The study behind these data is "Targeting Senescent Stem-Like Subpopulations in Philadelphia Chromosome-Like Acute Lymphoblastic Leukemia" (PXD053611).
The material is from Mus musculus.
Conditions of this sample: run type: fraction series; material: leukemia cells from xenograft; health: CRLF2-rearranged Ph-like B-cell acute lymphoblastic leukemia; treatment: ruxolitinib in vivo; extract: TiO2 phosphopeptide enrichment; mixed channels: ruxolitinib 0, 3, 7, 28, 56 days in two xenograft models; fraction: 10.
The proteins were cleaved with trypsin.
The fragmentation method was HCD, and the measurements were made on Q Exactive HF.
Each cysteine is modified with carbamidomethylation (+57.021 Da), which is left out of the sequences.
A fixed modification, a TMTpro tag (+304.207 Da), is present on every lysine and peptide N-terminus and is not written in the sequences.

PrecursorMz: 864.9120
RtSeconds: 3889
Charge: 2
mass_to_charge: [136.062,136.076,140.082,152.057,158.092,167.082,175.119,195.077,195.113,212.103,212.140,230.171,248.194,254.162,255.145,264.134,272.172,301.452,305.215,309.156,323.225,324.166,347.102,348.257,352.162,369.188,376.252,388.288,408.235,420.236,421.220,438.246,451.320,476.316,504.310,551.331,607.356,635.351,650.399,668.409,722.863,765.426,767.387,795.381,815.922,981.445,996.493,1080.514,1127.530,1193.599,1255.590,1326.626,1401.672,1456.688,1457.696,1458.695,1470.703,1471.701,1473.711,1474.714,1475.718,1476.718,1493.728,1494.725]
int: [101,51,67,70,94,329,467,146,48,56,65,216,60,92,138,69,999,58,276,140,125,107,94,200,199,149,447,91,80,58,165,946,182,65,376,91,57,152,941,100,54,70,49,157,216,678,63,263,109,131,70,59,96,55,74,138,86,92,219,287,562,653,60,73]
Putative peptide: AQMCADVLPS[Phospho]PR 0.99
Error: +2.0 ppm; Explained intensity: 58%; Protein match: DNA topoisomerase 2-alpha (Top2a, Q01320); Organism: Mus musculus
Fragment ions: {"158.092": "y1-NH3", "175.119": "y1", "254.162": "y2-H2O", "255.145": "y2-NH3", "272.172": "y2", "305.215": "whole tag", "347.102": "internal CAD", "348.257": "a1", "376.252": "b1", "438.246": "y4-H3PO4", "476.316": "a2", "504.310": "b2", "551.331": "y5-H3PO4", "607.356": "a3", "635.351": "b3", "650.399": "y6-H3PO4", "765.426": "y7-H3PO4", "767.387": "a4", "795.381": "b4", "815.922": "prec-H3PO4 2+", "981.445": "b6", "996.493": "y9-H3PO4", "1080.514": "b7", "1127.530": "y10-H3PO4", "1193.599": "b8", "1255.590": "y11-H3PO4"}